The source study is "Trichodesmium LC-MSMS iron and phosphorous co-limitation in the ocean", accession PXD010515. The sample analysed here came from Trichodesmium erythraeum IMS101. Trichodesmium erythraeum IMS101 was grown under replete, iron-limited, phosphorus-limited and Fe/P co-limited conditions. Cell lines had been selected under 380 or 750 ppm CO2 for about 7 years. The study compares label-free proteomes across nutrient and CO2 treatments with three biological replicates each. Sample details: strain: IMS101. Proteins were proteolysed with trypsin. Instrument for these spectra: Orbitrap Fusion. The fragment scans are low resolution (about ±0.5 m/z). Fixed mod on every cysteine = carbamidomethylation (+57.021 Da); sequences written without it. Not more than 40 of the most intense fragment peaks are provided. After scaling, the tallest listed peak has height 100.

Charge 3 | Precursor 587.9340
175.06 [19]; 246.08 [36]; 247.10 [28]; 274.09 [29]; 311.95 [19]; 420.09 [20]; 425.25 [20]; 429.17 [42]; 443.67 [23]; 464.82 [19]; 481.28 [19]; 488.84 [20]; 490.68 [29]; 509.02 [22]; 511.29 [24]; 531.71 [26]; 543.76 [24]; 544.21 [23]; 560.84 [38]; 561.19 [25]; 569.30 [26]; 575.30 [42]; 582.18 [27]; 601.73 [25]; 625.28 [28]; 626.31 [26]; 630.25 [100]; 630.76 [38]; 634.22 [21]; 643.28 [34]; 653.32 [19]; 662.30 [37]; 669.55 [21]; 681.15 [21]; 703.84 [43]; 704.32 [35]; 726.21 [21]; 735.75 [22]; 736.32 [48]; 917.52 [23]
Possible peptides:
- QGDFIQGFSEYEWR (high, 90%)
Calculated monoisotopic mass: 1760.7794 Da
Mass error: +0.4 ppm
Protein match: TPR repeat (Tery_0481, Q118Y7)
Location: 2386-2399
Measured neutral mass: 1760.780 Da
Stretches of unproven order: Q1-I5, Q6-G7, F8-S9, Y11-W13
Fragment assignments:
| m/z | ion |
|---|---|
| 175.06 | y1 |
| 653.32 | y4 |
| 509.02 | y7++ |
| 601.73 | y9++ |
| 561.19 | b5 |
| 490.68 | b9++ |
| 544.21 | b5-NH3 |
| 420.09 | a4 |
| 582.18 | precursor-H2O+++ |